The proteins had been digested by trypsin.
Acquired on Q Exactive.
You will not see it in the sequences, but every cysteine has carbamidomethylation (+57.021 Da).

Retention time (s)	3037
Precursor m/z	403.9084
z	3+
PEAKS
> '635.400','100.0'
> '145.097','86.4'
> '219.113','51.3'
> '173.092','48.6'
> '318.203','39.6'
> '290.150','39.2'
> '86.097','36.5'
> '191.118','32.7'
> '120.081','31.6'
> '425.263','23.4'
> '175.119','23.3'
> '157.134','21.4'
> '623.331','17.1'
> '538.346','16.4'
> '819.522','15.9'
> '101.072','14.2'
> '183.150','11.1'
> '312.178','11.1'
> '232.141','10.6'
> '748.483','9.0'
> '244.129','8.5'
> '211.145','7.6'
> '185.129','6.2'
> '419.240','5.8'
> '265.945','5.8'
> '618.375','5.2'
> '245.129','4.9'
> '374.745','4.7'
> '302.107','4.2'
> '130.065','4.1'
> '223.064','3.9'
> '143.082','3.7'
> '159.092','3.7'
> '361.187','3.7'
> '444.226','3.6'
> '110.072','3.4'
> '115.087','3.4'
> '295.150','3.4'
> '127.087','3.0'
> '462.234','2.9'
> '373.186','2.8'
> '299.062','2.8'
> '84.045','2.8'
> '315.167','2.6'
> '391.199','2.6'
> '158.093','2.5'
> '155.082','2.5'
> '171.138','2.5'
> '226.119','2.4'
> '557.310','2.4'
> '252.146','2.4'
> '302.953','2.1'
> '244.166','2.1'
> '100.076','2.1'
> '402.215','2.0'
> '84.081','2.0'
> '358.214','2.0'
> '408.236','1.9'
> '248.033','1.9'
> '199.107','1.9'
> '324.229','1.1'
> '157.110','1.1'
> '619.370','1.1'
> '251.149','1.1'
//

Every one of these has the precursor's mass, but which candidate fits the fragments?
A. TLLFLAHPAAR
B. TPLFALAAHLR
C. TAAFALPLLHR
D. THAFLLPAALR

The answer is C, TAAFALPLLHR. For the b and y ions, the match counts are 1 for A, 3 for B, 13 for C and 1 for D.

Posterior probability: 99%
Labelled peaks: 635.400 is y5 | 145.097 is a2 | 219.113 is int(AF) | 173.092 is b2 | 318.203 is y5^2+ | 290.150 is int(AAF) | 86.097 is immonium L/I | 191.118 is int(AF-CO) | 120.081 is immonium F | 425.263 is y3 | 175.119 is y1 | 157.134 is int(AL-CO) | 538.346 is y4 | 819.522 is y7 | 183.150 is int(LP-CO) | 312.178 is y2 | 748.483 is y6 | 244.129 is b3 | 211.145 is int(LP) | 185.129 is int(AL) | 618.375 is y5-NH3 | 374.745 is y6^2+ | 143.082 is int(AA) | 361.187 is int(AAFA) | 444.226 is b5-H2O | 110.072 is immonium H | 115.087 is int(AA-CO) | 295.150 is y2-NH3 | 462.234 is b5 | 373.186 is b4-H2O | 391.199 is b4 | 158.093 is y1-NH3 | 155.082 is b2-H2O | 226.119 is b3-H2O | 557.310 is b6-H2O | 408.236 is y3-NH3 | 324.229 is int(LPL) | 157.110 is y1-H2O | 251.149 is int(LH)